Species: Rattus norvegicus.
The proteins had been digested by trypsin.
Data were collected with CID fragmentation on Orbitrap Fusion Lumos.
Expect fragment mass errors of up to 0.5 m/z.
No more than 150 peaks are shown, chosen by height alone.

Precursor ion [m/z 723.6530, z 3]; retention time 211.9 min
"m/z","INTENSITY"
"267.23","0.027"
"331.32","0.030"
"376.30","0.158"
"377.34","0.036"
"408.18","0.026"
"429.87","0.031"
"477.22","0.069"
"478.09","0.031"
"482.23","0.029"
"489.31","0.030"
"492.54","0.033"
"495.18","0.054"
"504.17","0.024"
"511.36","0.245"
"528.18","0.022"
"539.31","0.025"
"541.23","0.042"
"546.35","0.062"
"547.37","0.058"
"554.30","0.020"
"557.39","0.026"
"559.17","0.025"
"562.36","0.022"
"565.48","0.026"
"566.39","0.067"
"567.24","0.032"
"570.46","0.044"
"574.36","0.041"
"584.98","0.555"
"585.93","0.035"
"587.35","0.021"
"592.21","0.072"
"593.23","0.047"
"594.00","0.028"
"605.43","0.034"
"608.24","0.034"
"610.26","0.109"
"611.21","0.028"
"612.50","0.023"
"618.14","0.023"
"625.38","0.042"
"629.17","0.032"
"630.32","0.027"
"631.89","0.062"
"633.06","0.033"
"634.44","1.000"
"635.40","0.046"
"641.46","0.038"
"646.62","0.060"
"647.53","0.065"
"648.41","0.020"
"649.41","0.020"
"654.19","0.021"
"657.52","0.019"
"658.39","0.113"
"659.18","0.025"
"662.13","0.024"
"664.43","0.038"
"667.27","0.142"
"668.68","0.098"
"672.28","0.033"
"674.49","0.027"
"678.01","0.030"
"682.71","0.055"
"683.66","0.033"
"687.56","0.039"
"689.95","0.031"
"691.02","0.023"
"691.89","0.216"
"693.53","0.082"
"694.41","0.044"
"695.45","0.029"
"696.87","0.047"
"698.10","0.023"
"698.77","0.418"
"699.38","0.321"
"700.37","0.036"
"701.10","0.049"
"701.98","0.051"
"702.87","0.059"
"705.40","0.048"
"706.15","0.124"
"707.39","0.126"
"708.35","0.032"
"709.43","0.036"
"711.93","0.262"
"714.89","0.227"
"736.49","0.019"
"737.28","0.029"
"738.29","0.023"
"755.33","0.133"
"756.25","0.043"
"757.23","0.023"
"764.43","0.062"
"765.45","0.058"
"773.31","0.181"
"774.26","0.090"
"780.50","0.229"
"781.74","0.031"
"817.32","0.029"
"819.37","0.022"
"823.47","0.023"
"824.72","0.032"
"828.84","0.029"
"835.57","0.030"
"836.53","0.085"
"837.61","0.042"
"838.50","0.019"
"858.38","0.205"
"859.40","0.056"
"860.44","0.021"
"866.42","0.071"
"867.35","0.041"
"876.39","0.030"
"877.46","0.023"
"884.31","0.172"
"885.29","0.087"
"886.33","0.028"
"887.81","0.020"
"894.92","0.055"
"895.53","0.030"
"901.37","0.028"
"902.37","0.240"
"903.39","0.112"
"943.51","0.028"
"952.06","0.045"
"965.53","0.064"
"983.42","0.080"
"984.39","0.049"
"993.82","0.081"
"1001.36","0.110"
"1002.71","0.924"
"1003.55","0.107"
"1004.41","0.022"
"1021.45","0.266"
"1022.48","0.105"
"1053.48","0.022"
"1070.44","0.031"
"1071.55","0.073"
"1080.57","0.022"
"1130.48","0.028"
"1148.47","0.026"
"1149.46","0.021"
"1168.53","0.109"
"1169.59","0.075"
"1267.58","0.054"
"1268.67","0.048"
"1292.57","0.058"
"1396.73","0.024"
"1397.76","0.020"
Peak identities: y5-H2O = 477.22 | y5 = 495.18 | b7++ = 511.36 | b3-H2O = 539.31 | b3 = 557.39 | b8++ = 584.98 | y6-H2O = 592.21 | y6 = 610.26 | y6 isotope = 611.21 | b9++ = 634.44 | b4 = 672.28 | b10++ = 698.77 | y7-H2O = 755.33 | y7 = 773.31 | y7 isotope = 774.26 | b11++ = 780.50 | b6 = 858.38 | b6 isotope = 859.40 | y8-H2O = 884.31 | y8-H2O isotope = 885.29 | y8 = 902.37 | y8 isotope = 903.39 | y9 = 1001.36 | b16++ = 1002.71 | b7 = 1021.45 | b7 isotope = 1022.48 | y10 = 1148.47 | y10 isotope = 1149.46 | b8 = 1168.53 | b8 isotope = 1169.59 | b9 = 1267.58 | b9 isotope = 1268.67 | b10 = 1396.73 | b10 isotope = 1397.76
Match: (tmt)-TPEDGEYFVEYDGGNTF 99%
Mods: a TMT 6/10/11-plex tag on the N-terminus | Molecular formula: C95[13C]4H134N19[15N]O35 | Calculated monoisotopic mass: 2167.9425 Da | Mass error: -2.5 ppm | Matched intensity: 51% | Bond coverage: 10 of 16 | Peptide ends: one end was not made by the enzyme | Residues whose order the peaks leave open: T1-E3, G5-E6, G13-T16